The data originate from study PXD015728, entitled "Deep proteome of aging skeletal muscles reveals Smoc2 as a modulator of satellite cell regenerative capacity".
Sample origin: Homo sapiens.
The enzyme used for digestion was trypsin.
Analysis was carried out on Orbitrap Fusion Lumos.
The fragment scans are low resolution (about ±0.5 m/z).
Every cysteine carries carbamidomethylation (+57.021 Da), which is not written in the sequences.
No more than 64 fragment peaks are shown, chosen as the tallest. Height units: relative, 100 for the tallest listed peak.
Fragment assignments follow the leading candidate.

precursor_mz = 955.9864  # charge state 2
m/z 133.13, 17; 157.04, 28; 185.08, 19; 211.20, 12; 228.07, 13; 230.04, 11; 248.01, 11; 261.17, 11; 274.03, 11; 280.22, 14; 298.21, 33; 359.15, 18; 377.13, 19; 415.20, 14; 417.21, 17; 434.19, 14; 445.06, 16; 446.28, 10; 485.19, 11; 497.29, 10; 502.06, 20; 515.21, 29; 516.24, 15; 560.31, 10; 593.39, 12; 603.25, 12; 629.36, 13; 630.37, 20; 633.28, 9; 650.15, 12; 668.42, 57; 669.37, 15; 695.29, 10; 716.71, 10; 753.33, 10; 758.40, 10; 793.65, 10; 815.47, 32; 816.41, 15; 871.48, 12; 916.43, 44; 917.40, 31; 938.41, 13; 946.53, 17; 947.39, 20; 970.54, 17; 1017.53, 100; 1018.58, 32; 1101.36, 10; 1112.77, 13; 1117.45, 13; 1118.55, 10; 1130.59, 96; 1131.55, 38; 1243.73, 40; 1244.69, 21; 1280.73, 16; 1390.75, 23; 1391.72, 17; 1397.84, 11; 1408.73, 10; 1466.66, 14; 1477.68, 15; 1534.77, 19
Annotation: 133.13 a1 | 230.04 b2-H2O | 248.01 b2 | 359.15 b3-H2O | 377.13 b3 | 415.20 y4 | 434.19 b4 | 650.15 b6-H2O | 668.42 y6 | 669.37 y6 isotope | 753.33 a7 | 815.47 y7 | 816.41 y7 isotope | 916.43 y8 | 917.40 y8 isotope | 1017.53 y9 | 1018.58 y9 isotope | 1130.59 y10 | 1131.55 y10 isotope | 1243.73 y11 | 1244.69 y11 isotope | 1390.75 y12 | 1391.72 y12 isotope | 1477.68 y13 | 1534.77 y14
Candidate: CSEGSFLLTTFPRPVTV - very high
PTMs: only the fixed ones
Monoisotopic mass: 1909.9608 Da
Mass error: -1.3 ppm
Source protein: Non-POU domain-containing octamer-binding protein (NONO, Q15233)
Species: Homo sapiens
Neutral mass: 1909.958 Da
Cleavage: one end was not made by the enzyme
Stretches of unproven order: C1-S2, P12-R13, P14-V17